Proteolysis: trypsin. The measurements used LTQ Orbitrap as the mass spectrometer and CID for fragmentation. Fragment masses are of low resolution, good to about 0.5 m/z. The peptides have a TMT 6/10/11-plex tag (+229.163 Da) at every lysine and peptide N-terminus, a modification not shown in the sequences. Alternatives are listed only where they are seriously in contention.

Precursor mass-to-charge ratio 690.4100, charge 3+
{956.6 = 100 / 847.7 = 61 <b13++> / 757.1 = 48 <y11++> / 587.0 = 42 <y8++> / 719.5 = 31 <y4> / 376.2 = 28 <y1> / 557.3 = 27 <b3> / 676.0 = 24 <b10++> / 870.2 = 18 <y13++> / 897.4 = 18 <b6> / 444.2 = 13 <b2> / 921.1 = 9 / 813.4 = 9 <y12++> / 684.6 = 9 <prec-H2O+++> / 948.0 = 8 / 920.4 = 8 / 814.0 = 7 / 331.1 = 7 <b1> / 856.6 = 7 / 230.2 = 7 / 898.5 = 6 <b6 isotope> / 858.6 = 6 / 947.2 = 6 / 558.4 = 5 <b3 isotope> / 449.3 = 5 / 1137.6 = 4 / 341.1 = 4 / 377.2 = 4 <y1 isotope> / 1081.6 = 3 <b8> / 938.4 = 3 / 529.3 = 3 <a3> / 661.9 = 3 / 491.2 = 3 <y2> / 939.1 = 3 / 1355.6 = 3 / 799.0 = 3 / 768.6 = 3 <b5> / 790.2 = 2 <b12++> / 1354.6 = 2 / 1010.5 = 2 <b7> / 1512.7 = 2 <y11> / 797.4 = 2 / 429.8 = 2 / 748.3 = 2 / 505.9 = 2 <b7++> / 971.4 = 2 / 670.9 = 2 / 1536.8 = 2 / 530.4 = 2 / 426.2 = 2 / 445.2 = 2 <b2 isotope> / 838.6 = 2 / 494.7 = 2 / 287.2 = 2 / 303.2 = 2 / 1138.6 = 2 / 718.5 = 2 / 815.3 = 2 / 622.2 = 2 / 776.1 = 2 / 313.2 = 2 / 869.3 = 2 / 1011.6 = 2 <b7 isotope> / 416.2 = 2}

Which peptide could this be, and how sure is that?
TLLPNEIAIRPMDK (99%)

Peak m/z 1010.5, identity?
The peak at m/z 1010.5 comes from b7, that is, the first 7 residues (TLLPNEI), charge 1+.

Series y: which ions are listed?
y1, y2, y4, y8, y11, y12 and y13.

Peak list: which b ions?
b1, b2, b3, b5, b6, b7, b8, b10, b12 and b13.

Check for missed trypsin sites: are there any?
Count: 0.